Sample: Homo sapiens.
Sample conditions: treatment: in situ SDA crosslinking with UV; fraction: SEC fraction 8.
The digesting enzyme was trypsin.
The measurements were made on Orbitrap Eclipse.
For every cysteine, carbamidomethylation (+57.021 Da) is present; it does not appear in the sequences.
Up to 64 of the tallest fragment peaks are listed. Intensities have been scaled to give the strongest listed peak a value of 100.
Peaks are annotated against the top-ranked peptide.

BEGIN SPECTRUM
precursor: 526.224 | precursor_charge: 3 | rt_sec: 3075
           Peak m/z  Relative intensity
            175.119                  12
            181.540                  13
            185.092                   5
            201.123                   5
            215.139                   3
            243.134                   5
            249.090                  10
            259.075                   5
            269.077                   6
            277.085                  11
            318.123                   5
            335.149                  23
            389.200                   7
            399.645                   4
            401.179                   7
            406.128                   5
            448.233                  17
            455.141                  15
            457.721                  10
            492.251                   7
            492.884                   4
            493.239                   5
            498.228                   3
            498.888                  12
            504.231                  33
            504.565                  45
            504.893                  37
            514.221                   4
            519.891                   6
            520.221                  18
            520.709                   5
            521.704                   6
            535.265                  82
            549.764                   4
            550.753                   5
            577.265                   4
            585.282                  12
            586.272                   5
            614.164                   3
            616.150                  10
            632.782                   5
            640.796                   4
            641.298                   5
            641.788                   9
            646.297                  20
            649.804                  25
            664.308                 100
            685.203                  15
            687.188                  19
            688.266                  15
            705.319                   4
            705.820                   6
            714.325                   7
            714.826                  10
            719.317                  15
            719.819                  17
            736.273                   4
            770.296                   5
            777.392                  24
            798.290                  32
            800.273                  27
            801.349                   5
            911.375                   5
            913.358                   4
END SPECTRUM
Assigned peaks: 175.119 is y1 +R; 335.149 is y2 +C; 448.233 is y3 +L; 535.265 is y4 +S; 664.308 is y5 +E; 777.392 is y6 +I; 389.200 is y6++; 550.753 is y9++ +D[+23.9581]AL; 586.272 is y10++ +A; 277.085 is b2 +M[+15.9949]E; 406.128 is b3 +E; 616.150 is b5 +AD[+23.9581]; 687.188 is b6 +A; 800.273 is b7 +L; 913.358 is b8 +I; 318.123 is y2-NH3; 646.297 is y5-H2O; 577.265 is y10-H2O++; 641.788 is y11-H2O++; 259.075 is b2-H2O; 736.273 is b7-CH4SO; 249.090 is a2; 504.893 is parent-CH4SO+++; 520.221 is parent-H2O+++; 201.123 is int(SL); 215.139 is int(IE-CO); 243.134 is int(IE)
Suggested sequence: M[+15.9949]EEADALIESLCR with an aluminium ion in place of three protons (+23.958 Da); the site is not settled
Confidence in the match: good, 90%
Protein: 26S proteasome non-ATPase regulatory subunit 1 (PSMD1, Q99460)
Location: 560-572
Organism: Homo sapiens